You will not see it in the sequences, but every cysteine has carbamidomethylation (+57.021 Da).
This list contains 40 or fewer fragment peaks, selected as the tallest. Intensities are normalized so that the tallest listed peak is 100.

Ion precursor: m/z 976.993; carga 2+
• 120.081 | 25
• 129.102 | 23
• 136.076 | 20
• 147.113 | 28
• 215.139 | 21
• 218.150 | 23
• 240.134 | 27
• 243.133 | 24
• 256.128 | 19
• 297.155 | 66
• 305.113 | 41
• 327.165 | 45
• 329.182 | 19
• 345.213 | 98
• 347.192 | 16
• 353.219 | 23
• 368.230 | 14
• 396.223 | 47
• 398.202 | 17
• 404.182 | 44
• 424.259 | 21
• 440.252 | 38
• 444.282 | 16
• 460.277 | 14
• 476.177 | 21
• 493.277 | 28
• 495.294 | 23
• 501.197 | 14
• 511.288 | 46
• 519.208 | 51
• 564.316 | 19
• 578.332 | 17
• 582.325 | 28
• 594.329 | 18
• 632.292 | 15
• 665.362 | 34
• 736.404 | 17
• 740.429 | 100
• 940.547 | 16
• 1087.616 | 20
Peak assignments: 120.081 (imm(F)), 129.102 (y1-H2O), 136.076 (imm(Y)), 147.113 (y1), 215.139 (a2), 243.133 (b2), 297.155 (int(PAQ)), 345.213 (y3), 396.223 (int(VPAQ)), 444.282 (y4), 493.277 (int(PAQVP)), 740.429 (y7), 940.547 (y9), 1087.616 (y10)
Peptide call: IEQSGGYMFTVPAQVPTK
Est. probability: 90%
PTMs: none; Formula: C88H137N21O27S; Order not fixed by the main ion series: I1-E2, Q3-M8, T10-V11, P12-Q14, P16-T17

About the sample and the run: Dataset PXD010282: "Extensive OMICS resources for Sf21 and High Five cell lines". The study's record names Spodoptera frugiperda and Trichoplusia ni. Sample conditions: strain: Sf21; material: cells; extract: tryptic peptides, high pH reversed-phase prefractionated; method: MaxQuant Andromeda peak list, HCD FTMS. Cleavage enzyme: trypsin. Multiply charged fragments may be listed at their singly charged m/z, since the data were charge-deconvoluted.